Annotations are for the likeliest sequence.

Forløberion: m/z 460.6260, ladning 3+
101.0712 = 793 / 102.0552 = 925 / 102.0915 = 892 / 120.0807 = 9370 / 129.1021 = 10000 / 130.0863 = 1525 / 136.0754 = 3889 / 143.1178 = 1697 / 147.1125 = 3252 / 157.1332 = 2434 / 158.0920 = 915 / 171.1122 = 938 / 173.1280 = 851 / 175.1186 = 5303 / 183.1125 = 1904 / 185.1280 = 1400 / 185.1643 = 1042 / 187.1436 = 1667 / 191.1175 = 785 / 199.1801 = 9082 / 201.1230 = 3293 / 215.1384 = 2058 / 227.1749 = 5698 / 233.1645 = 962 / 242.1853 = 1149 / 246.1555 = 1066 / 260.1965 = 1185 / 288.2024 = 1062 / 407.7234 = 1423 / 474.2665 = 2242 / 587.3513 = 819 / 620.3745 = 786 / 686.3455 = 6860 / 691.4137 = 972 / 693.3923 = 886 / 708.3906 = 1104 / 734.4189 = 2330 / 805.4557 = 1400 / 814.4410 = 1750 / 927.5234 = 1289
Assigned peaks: 175.1186: y1; 474.2665: y4; 686.3455: y6; 814.4410: y7; 407.7234: y7²⁺; 927.5234: y8; 227.1749: b2; 158.0920: y1-NH3; 199.1801: a2; 102.0552: imm E
Suggested sequence: ILILLKPDAVER, 99%
Formula: C64H114N16O17; Bond coverage: 6 of 11; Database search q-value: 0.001

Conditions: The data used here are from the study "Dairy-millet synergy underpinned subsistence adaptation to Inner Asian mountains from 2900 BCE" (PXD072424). Experimental condition: organism: Homo sapiens; material: dental calculus; extract: EDTA demineralization, FASP tryptic digest. The proteins were cleaved with trypsin. What were the spectra measured on? Q Exactive HF.